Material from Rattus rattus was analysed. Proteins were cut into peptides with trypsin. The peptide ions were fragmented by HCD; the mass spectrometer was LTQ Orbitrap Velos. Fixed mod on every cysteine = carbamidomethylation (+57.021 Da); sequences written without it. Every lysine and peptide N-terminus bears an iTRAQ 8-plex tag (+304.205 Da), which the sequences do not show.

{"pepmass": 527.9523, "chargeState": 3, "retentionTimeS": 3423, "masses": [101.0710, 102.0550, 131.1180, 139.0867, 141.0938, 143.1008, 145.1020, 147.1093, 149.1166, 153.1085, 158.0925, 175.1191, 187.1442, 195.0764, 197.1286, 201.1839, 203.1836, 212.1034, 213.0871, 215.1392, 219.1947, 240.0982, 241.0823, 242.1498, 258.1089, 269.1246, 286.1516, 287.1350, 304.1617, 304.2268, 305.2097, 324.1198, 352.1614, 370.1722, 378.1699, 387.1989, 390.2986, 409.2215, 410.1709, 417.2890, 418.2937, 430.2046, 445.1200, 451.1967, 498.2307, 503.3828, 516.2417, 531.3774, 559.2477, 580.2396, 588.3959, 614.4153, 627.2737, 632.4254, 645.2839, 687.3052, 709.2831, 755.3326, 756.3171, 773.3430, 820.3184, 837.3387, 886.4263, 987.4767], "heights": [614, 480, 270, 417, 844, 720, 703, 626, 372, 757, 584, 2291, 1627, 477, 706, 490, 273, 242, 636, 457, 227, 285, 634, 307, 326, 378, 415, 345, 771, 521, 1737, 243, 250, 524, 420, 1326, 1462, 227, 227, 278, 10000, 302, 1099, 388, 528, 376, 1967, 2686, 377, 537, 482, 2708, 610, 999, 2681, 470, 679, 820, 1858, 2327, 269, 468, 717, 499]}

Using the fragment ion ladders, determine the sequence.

In neutral form, the 3+ precursor at m/z 527.9523 has a mass of 1580.835 Da.

y series, C-terminal end first, starting from the mass of water plus a proton (19.018):
y1 175.1191: +156.1013 = R
y2 304.1617: +129.0426 = E
y3 451.1967: +147.0350 = M(+15.99)
y4 580.2396: +129.0429 = E
y5 709.2831: +129.0435 = E
y6 837.3387: +128.0556 = Q
Delta mass, final y ion to intact peptide (MH+): 744.50 = residues left unassigned

b fragments, read from the N-terminus, starting with one proton (1.007):
b1 418.2937: +417.2864 = L/I with the terminal +304.21
b2 531.3774: +113.0837 = L/I
b3 632.4254: +101.0480 = T

b 632.4254 plus y 837.3387 differs from the neutral mass plus two protons by 113.09 = L/I

Result: IITLQEEM(ox)ER, 1580.839 Da (calculated). These steps cannot tell L from I.

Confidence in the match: 99%
Assignments: b1 at 418.2937 | b3-H2O at 614.4153 | b2 at 531.3774 | y5-CH4SO at 645.2839 | y6-CH4SO at 773.3430 | y1 at 175.1191 | y4-CH4SO at 516.2417 | intact tag at 305.2097 | int(IT-CO) at 187.1442 | a1 at 390.2986 | y3-CH4SO at 387.1989 | b3 at 632.4254 | y2 at 304.1617 | y7-CH4SO at 886.4263 | int(IT-H2O) at 197.1286 | y5 at 709.2831 | immonium Q at 101.0710 | y1-NH3 at 158.0925 | y4 at 580.2396 | y8-CH4SO at 987.4767 | immonium E at 102.0550 | y6 at 837.3387 | int(IT) at 215.1392 | y2-H2O at 286.1516 | y3 at 451.1967 | a2 at 503.3828 | y2-NH3 at 287.1350 | int(QE) at 258.1089 | int(LQ) at 242.1498 | int(QE-H2O) at 240.0982 | y6-NH3 at 820.3184 | y6-H2O 2+ at 410.1709